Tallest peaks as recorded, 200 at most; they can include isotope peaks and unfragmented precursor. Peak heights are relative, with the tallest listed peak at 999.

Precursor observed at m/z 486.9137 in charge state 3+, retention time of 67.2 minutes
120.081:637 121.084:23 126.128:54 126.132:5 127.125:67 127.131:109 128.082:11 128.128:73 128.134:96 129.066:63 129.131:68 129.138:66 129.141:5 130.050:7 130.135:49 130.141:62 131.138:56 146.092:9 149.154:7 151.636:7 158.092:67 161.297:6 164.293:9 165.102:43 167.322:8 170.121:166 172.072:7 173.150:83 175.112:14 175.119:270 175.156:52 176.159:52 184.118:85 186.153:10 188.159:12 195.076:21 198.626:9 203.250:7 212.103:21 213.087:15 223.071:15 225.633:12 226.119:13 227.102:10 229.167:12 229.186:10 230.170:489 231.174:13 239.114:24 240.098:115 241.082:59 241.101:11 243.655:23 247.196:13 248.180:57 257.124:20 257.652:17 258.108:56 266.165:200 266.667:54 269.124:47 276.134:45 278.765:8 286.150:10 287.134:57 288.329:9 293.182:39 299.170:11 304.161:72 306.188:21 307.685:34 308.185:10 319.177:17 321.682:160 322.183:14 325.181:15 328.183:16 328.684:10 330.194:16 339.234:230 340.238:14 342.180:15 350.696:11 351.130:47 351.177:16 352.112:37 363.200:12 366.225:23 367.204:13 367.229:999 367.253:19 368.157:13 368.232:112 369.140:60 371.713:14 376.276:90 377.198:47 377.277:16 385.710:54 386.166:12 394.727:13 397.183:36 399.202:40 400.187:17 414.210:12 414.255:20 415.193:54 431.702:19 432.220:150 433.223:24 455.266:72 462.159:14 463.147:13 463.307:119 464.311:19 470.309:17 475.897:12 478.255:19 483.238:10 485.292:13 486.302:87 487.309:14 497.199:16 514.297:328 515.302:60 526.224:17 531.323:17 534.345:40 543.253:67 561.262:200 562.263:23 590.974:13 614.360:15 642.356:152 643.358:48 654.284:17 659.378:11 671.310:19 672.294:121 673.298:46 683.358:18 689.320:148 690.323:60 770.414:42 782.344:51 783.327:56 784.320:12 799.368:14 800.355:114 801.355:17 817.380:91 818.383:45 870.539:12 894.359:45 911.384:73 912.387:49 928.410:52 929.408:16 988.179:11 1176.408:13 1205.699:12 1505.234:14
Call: [TMT6plex]-HFQQQEQER
Estimated probability: 0.99
Could also be: none found
Calculated mass: 1457.7214 Da | Precursor mass error: -1.5 ppm | Backbone bonds with an ion: 8 of 8 | Protein: MAP7 domain-containing protein 1 (MAP7D1, Q3KQU3) | Organism: Homo sapiens | Precursor neutral mass: 1457.719 Da | Residues the ladder does not order: none
Peak identities: {"175.119": "y1", "304.161": "y2", "432.220": "y3", "561.262": "y4", "689.320": "y5", "817.380": "y6", "367.229": "b1", "184.118": "b1 2+", "514.297": "b2", "257.652": "b2 2+", "642.356": "b3", "321.682": "b3 2+", "770.414": "b4", "385.710": "b4 2+", "158.092": "y1-NH3", "286.150": "y2-H2O", "287.134": "y2-NH3", "414.210": "y3-H2O", "415.193": "y3-NH3", "543.253": "y4-H2O", "671.310": "y5-H2O", "672.294": "y5-NH3", "799.368": "y6-H2O", "800.355": "y6-NH3", "400.187": "y6-H2O 2+", "928.410": "y7-NH3", "377.198": "b4-NH3 2+", "339.234": "a1", "614.360": "a3", "240.098": "internal QE-H2O", "257.124": "internal QQ", "258.108": "internal QE", "276.134": "internal FQ", "368.157": "internal QQE-H2O", "386.166": "internal QQE", "120.081": "immonium F", "230.170": "tag ion", "126.128": "tag reporter", "126.132": "tag reporter", "127.125": "tag reporter", "127.131": "tag reporter", "128.128": "tag reporter", "128.134": "tag reporter", "129.131": "tag reporter", "129.138": "tag reporter", "129.141": "tag reporter", "130.135": "tag reporter", "130.141": "tag reporter", "131.138": "tag reporter", "121.084": "immonium F isotope", "231.174": "tag ion isotope", "241.101": "internal QE-H2O isotope", "322.183": "b3 2+ isotope", "340.238": "a1 isotope", "368.232": "b1 isotope", "433.223": "y3 isotope", "515.302": "b2 isotope", "562.263": "y4 isotope", "643.358": "b3 isotope", "673.298": "y5-NH3 isotope", "690.323": "y5 isotope", "801.355": "y6-NH3 isotope", "818.383": "y6 isotope", "929.408": "y7-NH3 isotope"}

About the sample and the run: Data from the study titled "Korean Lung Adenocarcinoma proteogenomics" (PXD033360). The sample material stems from Homo sapiens. Sample conditions: material: lung tissue; clinical group: never-smoker lung adenocarcinoma without EGFR or ALK alteration; extract: tryptic peptides, high-pH reversed-phase fraction, global proteome; fraction: 23. The digestion used trypsin. The measurements used Q Exactive as the mass spectrometer and HCD for fragmentation.